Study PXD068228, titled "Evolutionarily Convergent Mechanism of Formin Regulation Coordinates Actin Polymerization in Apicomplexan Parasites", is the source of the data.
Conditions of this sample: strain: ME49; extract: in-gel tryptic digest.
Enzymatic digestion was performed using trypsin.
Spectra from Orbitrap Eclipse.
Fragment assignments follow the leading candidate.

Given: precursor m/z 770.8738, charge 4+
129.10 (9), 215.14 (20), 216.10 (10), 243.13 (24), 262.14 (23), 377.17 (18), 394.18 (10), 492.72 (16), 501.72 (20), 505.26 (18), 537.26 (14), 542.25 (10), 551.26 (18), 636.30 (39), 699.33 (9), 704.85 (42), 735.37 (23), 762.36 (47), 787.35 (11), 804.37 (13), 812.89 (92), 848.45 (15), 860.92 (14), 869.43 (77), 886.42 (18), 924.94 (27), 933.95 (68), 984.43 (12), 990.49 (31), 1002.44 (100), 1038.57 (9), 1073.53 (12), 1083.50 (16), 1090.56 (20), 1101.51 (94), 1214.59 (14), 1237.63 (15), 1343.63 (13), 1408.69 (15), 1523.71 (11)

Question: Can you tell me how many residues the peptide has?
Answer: Peptide length = 28 residues.

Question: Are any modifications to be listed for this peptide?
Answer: No.

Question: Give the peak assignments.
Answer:
* 262.14 = y2+
* 377.17 = y3+
* 505.26 = y4+
* 636.30 = y5+
* 735.37 = y6+
* 848.45 = y7+
* 1090.56 = y9+
* 1237.63 = y10+
* 1408.69 = y12+
* 704.85 = y12++
* 1523.71 = y13+
* 762.36 = y13++
* 812.89 = y14++
* 869.43 = y15++
* 933.95 = y16++
* 990.49 = y17++
* 216.10 = b3+
* 699.33 = b7+
* 1002.44 = b10+
* 501.72 = b10++
* 1101.51 = b11+
* 551.26 = b11++
* 1214.59 = b12+
* 1343.63 = b13+
* 129.10 = y1-H2O+
* 1073.53 = y9-NH3+
* 804.37 = y14-NH3++
* 860.92 = y15-NH3++
* 924.94 = y16-H2O++
* 984.43 = b10-H2O+
* 492.72 = b10-H2O++
* 1083.50 = b11-H2O+
* 215.14 = int. LT
* 243.13 = int. IE

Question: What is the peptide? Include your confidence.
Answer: AGSPEKETSDVIELTDGNFNQLVMKDDK
ID confidence: very high, 99%

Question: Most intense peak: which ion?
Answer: The peak at m/z 1002.44 is the ion b10+, which here means the first 10 residues (AGSPEKETSD), charge 1+.

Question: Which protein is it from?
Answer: protein disulfide-isomerase (TGME49_249270, S8G9U7), residues 280 to 307.

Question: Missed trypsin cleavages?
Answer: Yes, 2; the enzyme did not cut after K6 and K25.